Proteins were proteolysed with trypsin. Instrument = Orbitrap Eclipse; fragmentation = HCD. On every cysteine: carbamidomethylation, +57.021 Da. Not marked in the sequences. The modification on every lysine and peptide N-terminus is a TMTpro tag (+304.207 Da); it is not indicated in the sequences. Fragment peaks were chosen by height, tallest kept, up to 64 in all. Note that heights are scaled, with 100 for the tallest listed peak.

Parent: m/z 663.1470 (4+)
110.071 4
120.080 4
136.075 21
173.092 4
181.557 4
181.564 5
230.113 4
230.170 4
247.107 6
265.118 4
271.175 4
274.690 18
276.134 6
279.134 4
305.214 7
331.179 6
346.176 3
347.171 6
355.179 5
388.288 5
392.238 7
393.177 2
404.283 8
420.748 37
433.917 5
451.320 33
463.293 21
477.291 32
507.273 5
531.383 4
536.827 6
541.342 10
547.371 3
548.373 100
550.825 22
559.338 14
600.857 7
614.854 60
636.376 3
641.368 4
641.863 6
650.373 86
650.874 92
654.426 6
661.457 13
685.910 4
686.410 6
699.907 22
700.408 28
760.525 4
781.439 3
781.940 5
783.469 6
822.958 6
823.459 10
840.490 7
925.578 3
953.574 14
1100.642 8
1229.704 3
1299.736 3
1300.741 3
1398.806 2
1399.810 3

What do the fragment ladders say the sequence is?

Precursor (4+) at m/z 663.1470: neutral mass 2648.559 Da.

y series, C-terminal end first, starting from the mass of water plus a proton (19.018):
y1 451.320: +432.302 = K(+304.21)
y2 548.373: +97.053 = P
y3 661.457: +113.084 = L/I
y4 760.525: +99.068 = V
Subtracting the last y ion from MH+: 1889.04 = a stretch of undetermined residues

Series: b; read from: N-terminus; start: a proton (1.007):
b1 404.283: +403.276 = V with the terminal +304.21
b2 541.342: +137.059 = H
b3 654.426: +113.084 = L/I
b4 783.469: +129.043 = E
b5 840.490: +57.021 = G
b6 953.574: +113.084 = L/I
b7 1100.642: +147.068 = F
b9 1299.736: +199.094 = a gap that could be A + Q
b10 1398.806: +99.070 = V

b 1398.806 plus y 760.525 differs from the neutral mass plus two protons by 491.24 = a stretch of undetermined residues

So far the sequence reads VHLEGLF(199.094 Da)V(491.24 Da)VLPK, with masses in place of the unread parts. L stands for leucine or isoleucine, which have the same mass.

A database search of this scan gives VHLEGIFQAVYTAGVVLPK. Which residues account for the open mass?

The gap of 199.094 is QA, calculated 199.096.
The gap of 491.24 is YTAGV, calculated 491.238.
Its calculated mass is 2648.555 Da, and the precursor gives 2648.559.

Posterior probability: 99%
Peak assignments:
- immonium H, 110.071
- immonium F, 120.080
- immonium Y, 136.075
- int. TA, 173.092
- int. TAG, 230.113
- int. YT-H2O, 247.107
- int. YT, 265.118
- b2++, 271.175
- y2++, 274.690
- int. FQ, 276.134
- cleaved tag, 305.214
- int. FQA, 347.171
- b4++, 392.238
- int. YTAG, 393.177
- b1, 404.283
- b5++, 420.748
- y1, 451.320
- b6++, 477.291
- b2, 541.342
- y2, 548.373
- b7++, 550.825
- b8++, 614.854
- b9-H2O++, 641.368
- b9-NH3++, 641.863
- b9++, 650.373
- b9++ 13C, 650.874
- b3, 654.426
- y3, 661.457
- b10++, 699.907
- b10++ 13C, 700.408
- y4, 760.525
- b11++, 781.439
- b11++ 13C, 781.940
- b4, 783.469
- b12-H2O++, 822.958
- b12-H2O++ 13C, 823.459
- b5, 840.490
- a6, 925.578
- b6, 953.574
- b7, 1100.642
- b9, 1299.736
- b9 13C, 1300.741
- b10, 1398.806
- b10 13C, 1399.810